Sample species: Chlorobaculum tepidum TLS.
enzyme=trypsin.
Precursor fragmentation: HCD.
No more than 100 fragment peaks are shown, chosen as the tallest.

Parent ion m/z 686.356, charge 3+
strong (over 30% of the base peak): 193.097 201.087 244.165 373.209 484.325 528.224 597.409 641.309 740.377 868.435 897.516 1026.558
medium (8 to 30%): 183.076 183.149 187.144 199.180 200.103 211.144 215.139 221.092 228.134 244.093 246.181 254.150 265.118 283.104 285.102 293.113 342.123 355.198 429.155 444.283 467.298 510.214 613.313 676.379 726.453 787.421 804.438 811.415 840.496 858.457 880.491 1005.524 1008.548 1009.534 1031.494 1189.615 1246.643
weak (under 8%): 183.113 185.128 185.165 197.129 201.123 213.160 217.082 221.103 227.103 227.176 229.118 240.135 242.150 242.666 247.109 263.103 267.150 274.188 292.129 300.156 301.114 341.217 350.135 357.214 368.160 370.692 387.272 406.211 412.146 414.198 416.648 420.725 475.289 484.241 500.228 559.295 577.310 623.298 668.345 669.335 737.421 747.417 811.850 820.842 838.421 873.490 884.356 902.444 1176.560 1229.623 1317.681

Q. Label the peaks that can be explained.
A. 183.149 (internal-LP-CO) | 185.165 (internal-VI-CO) | 211.144 (internal-LP) | 213.160 (internal-VI) | 221.103 (b2-CH4SO) | 228.134 (internal-VAG) | 242.666 (y4++) | 244.093 (internal-NE) | 265.118 (internal-YE-CO) | 274.188 (y2) | 283.104 (internal-EGN-H2O) | 285.102 (b2) | 292.129 (internal-AGY) | 293.113 (internal-YE) | 301.114 (internal-EGN) | 341.217 (internal-IVAG) | 342.123 (b3) | 350.135 (internal-GYE) | 357.214 (internal-GSVI) | 370.692 (b7++) | 387.272 (y3) | 406.211 (b8++) | 414.198 (internal-GNEL) | 429.155 (b4) | 467.298 (y4-NH3) | 484.325 (y4) | 500.228 (a5) | 510.214 (b5-H2O) | 528.224 (b5) | 577.310 (b6-CH4SO) | 597.409 (y5) | 613.313 (a6) | 623.298 (b6-H2O) | 641.309 (b6) | 676.379 (b7-CH4SO) | 726.453 (y6) | 740.377 (b7) | 747.417 (b8-CH4SO) | 804.438 (b9-CH4SO) | 811.415 (b8) | 840.496 (y7) | 868.435 (b9) | 880.491 (y8-NH3) | 897.516 (y8) | 1008.548 (y9-H2O) | 1009.534 (y9-NH3) | 1026.558 (y9) | 1031.494 (b10) | 1189.615 (y10) | 1229.623 (y11-NH3) | 1246.643 (y11) | 1317.681 (y12)

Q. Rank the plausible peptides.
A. M(ox)HGSVIVAGYEGNELPLVR, 99%
Likely interfering peptide: GYFFADVEPTVK, charge 2, m/z 686.84; its peaks: 221.092 (b2) | 246.181 (y2) | 368.160 (b3) | 444.283 (y4) | 787.421 (y7) | 858.457 (y8) | 1005.524 (y9)